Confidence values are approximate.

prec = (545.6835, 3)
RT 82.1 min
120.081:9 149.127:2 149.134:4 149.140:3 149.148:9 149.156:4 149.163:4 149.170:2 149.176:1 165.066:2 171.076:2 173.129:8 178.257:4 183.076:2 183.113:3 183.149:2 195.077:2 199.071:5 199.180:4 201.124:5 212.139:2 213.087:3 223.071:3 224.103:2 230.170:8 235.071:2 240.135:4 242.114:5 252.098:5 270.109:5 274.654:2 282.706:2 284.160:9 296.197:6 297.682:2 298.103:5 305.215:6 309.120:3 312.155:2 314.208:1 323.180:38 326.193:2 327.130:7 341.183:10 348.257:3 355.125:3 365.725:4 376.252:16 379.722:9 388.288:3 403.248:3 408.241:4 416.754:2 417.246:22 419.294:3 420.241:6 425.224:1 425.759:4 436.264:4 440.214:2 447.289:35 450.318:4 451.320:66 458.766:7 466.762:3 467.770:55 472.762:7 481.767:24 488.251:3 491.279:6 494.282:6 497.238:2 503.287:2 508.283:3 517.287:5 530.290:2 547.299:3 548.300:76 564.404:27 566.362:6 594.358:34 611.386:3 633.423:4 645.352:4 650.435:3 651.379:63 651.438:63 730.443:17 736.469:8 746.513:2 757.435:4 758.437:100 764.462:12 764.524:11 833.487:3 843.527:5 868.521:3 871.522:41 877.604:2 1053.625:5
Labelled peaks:
758.437,b5
548.300,b3
451.320,y1
651.438,y3
871.522,b6
564.404,y2
730.443,a5
764.524,y4
173.129,int IS-CO
491.279,b2
305.215,whole tag
420.241,b1
296.197,int LIS-H2O
201.124,int IS
843.527,a6
1053.625,b8-H2O
645.352,b4
633.423,y3-H2O
183.113,int IS-H2O
877.604,y5
530.290,b3-H2O
282.706,y2++
746.513,y4-H2O
314.208,int LIS
Likeliest peptide: [TMTpro]-DAGPLLISLK[TMTpro] - confident, 99%
Molecular formula: C63[13C]14H133N13[15N]4O20
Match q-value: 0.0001
Protein: Coronin-1A (Coro1a, O89053)
Residues: 384-393
Residues the ladder does not order: none

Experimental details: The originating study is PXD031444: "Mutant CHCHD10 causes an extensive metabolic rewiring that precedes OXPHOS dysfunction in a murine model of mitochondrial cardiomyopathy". Species sampled: Mus musculus. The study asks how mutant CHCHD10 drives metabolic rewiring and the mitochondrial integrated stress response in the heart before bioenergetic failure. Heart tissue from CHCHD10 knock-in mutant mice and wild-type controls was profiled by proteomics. Sample conditions: material: heart. Enzymatic digestion was performed using trypsin. Note that the data were acquired on Orbitrap Fusion Lumos with HCD fragmentation.